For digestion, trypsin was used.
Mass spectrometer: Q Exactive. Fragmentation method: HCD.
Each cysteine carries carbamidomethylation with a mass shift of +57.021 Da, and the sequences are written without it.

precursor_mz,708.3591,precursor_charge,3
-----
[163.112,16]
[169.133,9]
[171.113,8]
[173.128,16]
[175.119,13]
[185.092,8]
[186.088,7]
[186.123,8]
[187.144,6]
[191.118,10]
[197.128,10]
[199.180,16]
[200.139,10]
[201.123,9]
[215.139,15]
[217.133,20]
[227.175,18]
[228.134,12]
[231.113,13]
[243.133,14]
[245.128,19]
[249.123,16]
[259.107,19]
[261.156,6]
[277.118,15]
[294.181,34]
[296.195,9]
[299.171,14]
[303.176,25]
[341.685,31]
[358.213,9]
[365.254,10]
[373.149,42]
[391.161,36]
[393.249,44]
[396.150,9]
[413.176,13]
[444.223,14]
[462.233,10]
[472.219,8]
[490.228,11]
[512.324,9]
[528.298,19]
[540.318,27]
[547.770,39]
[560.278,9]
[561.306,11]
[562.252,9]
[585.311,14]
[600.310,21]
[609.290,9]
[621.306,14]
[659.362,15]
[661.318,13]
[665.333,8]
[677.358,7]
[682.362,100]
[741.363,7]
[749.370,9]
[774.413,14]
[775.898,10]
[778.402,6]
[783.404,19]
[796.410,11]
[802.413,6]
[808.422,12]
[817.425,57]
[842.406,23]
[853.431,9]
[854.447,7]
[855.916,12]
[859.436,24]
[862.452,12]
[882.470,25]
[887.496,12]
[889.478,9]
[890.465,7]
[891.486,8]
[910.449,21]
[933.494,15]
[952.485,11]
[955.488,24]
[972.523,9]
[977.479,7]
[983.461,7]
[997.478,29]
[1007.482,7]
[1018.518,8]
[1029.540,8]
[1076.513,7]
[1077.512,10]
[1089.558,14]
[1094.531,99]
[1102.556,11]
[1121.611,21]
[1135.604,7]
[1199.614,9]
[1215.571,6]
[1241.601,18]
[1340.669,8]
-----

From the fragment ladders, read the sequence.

With m/z 708.3591 and charge 3+, the precursor has a neutral mass of 2122.055 Da.

We read the y series from the C-terminus, starting from water plus a proton (19.018):
y1 175.119: +156.101 = R
y2 303.176: +128.057 = Q
y(n) 585.311: +282.135 = a gap (residues unknown)
y(n) 682.362: +97.051 = P
y(n) 796.410: +114.048 = N
y(n) 853.431: +57.021 = G
y(n) 910.449: +57.018 = G
y(n) 997.478: +87.029 = S
y(n) 1094.531: +97.053 = P
y(n) 1241.601: +147.070 = F
y(n) 1340.669: +99.068 = V
End of the y ladder to MH+: 782.39 = a gap (residues unknown)

b series | from N-terminus | start H+ (1.007):
b2 277.118: +276.111 = possibly E + F (order not shown)
b3 391.161: +114.043 = N
b4 490.228: +99.067 = V
b(n) 783.404: +293.176 = possibly H + R (order not shown)
b(n) 882.470: +99.066 = V
b(n) 1029.540: +147.070 = F

Reading, N- to C-terminus: [276.111]NV[293.176]VFPSGGNP[282.135]QR (unresolved stretches are given as masses).

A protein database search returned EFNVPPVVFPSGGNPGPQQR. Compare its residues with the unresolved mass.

276.111: EF, 276.111 by calculation
293.176: PPV, 293.174 by calculation
282.135: GPQ, 282.133 by calculation
The peptide's calculated mass is 2122.060 Da.

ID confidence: 0.99
Peak assignments: 169.133: VP-CO internal; 175.119: y1; 185.092: PS internal; 197.128: VP internal; 217.133: FP-CO internal; 245.128: FP internal; 249.123: a2; 259.107: b2-H2O; 277.118: b2; 294.181: VPP internal; 296.195: PVV internal; 303.176: y2; 341.685: y6++; 373.149: b3-H2O; 391.161: b3; 393.249: VPPV internal; 413.176: PSGGN internal; 462.233: a4; 472.219: b4-H2O; 490.228: b4; 540.318: PPVVF internal; 547.770: y11++; 585.311: y5; 621.306: y12++; 665.333: y6-NH3; 682.362: y6; 783.404: b7; 796.410: y7; 808.422: y16-H2O++; 817.425: y16++; 853.431: y8; 882.470: b8; 910.449: y9; 997.478: y10; 1029.540: b9; 1076.513: y11-H2O; 1077.512: y11-NH3; 1094.531: y11; 1241.601: y12; 1340.669: y13